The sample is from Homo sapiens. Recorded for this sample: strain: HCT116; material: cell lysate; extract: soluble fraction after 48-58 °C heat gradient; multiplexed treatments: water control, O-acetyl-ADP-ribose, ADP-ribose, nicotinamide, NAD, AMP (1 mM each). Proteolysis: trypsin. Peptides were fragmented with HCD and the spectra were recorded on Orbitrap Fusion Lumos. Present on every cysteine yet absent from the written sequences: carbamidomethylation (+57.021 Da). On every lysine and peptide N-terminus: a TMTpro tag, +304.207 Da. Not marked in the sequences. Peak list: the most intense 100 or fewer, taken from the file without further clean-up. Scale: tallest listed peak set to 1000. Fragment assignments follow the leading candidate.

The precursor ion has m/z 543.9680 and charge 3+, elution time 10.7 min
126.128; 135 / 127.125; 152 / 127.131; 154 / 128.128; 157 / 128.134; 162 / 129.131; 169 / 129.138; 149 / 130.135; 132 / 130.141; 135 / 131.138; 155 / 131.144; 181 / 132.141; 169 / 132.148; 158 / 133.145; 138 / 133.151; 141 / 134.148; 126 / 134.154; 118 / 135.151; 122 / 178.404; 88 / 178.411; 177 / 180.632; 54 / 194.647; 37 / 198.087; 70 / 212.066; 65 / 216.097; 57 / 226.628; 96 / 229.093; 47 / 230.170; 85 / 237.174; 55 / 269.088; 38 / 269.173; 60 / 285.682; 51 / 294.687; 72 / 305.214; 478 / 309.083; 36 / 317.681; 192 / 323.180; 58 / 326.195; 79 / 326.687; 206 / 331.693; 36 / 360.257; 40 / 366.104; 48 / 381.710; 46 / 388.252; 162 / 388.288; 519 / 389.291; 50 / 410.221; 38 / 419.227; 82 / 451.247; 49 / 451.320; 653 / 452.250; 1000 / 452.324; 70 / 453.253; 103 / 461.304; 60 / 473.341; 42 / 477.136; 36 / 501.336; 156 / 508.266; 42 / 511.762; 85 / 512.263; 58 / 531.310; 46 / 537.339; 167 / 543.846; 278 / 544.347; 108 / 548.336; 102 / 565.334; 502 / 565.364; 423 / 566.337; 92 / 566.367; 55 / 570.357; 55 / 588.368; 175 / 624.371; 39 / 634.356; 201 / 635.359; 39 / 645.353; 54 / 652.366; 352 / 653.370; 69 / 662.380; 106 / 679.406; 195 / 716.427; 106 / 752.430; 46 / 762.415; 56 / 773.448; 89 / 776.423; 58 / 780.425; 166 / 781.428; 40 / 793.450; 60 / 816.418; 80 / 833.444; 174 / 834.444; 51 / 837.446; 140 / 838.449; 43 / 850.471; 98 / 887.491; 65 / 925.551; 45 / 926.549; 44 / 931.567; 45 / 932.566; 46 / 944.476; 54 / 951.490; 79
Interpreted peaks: [(451.32, "y1 +K"), (565.36, "y2 +N"), (679.41, "y3 +N"), (793.45, "y4 +N"), (850.47, "y5 +G"), (452.25, "b1 +M(ox)"), (565.33, "b2 +I"), (652.37, "b3 +S"), (780.43, "b4 +Q"), (837.45, "b5 +G"), (951.49, "b6 +N"), (548.34, "y2-NH3"), (662.38, "y3-NH3"), (331.69, "y3-NH3 2+"), (776.42, "y4-NH3"), (833.44, "y5-NH3"), (501.34, "b2-CH4SO"), (588.37, "b3-CH4SO"), (634.36, "b3-H2O"), (716.43, "b4-CH4SO"), (762.42, "b4-H2O"), (773.45, "b5-CH4SO"), (887.49, "b6-CH4SO"), (537.34, "a2"), (624.37, "a3"), (752.43, "a4"), (198.09, "internal-SQ-H2O"), (216.10, "internal-SQ"), (229.09, "internal-NN"), (305.21, "cleaved tag"), (126.13, "tag reporter"), (127.13, "tag reporter"), (127.13, "tag reporter"), (128.13, "tag reporter"), (128.13, "tag reporter"), (129.13, "tag reporter"), (129.14, "tag reporter"), (130.14, "tag reporter"), (130.14, "tag reporter"), (131.14, "tag reporter"), (131.14, "tag reporter"), (132.14, "tag reporter"), (132.15, "tag reporter"), (133.15, "tag reporter"), (133.15, "tag reporter"), (134.15, "tag reporter"), (134.15, "tag reporter"), (135.15, "tag reporter"), (452.32, "y1 iso1"), (453.25, "b1 iso1"), (566.34, "b2 iso1"), (566.37, "y2 iso1"), (635.36, "b3-H2O iso1"), (653.37, "b3 iso1"), (781.43, "b4 iso1"), (834.44, "y5-NH3 iso1"), (838.45, "b5 iso1")]
Candidate: M(ox)ISQGNNNK
Certainty: 99%
Also possible: nothing close
Formula: C55[13C]14H118N16[15N]4O22S
Explained intensity: 71%
Bonds covered: 8 of 8
Protein's organism: Homo sapiens
Order taken from the database: none